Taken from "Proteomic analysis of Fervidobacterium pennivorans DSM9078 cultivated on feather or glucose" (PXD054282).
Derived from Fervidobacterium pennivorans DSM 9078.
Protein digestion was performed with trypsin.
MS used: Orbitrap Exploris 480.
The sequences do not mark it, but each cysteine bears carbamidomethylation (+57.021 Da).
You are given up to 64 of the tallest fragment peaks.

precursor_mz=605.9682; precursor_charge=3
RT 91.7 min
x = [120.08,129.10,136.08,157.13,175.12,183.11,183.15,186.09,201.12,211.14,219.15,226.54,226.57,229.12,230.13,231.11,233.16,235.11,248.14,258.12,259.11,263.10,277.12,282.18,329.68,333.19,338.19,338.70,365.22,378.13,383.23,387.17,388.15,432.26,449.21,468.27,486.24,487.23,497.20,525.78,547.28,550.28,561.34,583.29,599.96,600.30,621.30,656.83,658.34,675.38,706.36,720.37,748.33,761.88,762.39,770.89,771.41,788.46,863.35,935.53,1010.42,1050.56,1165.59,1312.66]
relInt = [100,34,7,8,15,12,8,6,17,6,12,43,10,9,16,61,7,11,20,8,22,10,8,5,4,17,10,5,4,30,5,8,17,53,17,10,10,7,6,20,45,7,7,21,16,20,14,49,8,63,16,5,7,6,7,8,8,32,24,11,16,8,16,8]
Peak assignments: F immonium at 120.08; y1 at 175.12; int(EV-CO) at 201.12; int(EV) at 229.12; int(FD-CO) at 235.11; a2 at 248.14; b2-H2O at 258.12; b2-NH3 at 259.11; int(FD) at 263.10; int(FE) at 277.12; y6-NH3^2+ at 329.68; y3 at 333.19; y6^2+ at 338.19; int(FDD) at 378.13; b3-H2O at 387.17; b3-NH3 at 388.15; y4 at 432.26; y8^2+ at 468.27; b4-H2O at 486.24; y9^2+ at 525.78; y5 at 547.28; y10^2+ at 583.29; parent-H2O^3+ at 599.96; parent-NH3^3+ at 600.30; y11^2+ at 656.83; y6 at 675.38; y12^2+ at 706.36; b6-H2O at 748.33; y13-H2O^2+ at 761.88; y13-H2O^2+ M+1 at 762.39; y13^2+ at 770.89; y7 at 788.46; b7-H2O at 863.35; y8 at 935.53; b8-H2O at 1010.42; y9 at 1050.56; y10 at 1165.59; y11 at 1312.66
Leading candidate: QFEVFDDFIKDVGTR (99%)
Mods: none
Elemental formula: C83H122N20O26
Precursor error: -0.6 ppm
Bonds covered: 12 of 14
Species: Fervidobacterium pennivorans
Measured neutral mass: 1814.883 Da
Order taken from the database: Q1-F2, G13-T14